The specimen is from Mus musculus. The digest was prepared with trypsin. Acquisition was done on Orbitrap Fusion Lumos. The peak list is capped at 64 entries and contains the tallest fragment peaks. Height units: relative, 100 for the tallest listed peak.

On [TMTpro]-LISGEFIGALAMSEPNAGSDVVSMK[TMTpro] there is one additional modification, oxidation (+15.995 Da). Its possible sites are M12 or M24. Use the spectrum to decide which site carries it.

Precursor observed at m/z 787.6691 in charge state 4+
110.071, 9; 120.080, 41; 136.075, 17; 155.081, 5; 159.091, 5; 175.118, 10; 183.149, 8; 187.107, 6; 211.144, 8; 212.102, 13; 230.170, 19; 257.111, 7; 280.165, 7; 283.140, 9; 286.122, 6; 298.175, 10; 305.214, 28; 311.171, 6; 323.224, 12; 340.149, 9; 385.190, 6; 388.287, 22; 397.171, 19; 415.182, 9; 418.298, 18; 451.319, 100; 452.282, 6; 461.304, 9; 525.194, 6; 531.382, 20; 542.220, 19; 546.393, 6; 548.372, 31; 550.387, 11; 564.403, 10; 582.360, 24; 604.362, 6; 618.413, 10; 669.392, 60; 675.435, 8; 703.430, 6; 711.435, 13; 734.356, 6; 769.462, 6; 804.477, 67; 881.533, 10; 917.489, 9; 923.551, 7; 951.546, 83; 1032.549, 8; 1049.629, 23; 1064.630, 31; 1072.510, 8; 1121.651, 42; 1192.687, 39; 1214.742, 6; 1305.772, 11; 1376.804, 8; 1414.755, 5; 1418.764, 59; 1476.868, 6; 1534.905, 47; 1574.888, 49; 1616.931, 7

Modified at M12: [TMTpro]-LISGEFIGALAM[Oxidation]SEPNAGSDVVSMK[TMTpro]. With the modification on M12 there is a fit to y2 at 582.360 and y3 at 669.392; with it on M24 there is not.

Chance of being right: 0.99
Annotation:
120.080: Imm-F
187.107: internal VS
212.102: internal PN
283.140: internal PNA
305.214: tag ion
418.298: b1
451.319: y1
531.382: b2
542.220: internal PNAGSD
582.360: y2
618.413: b3
669.392: y3
675.435: b4
804.477: b5
923.551: a6
951.546: b6
1064.630: b7
1121.651: b8
1192.687: b9
1305.772: b10
1376.804: b11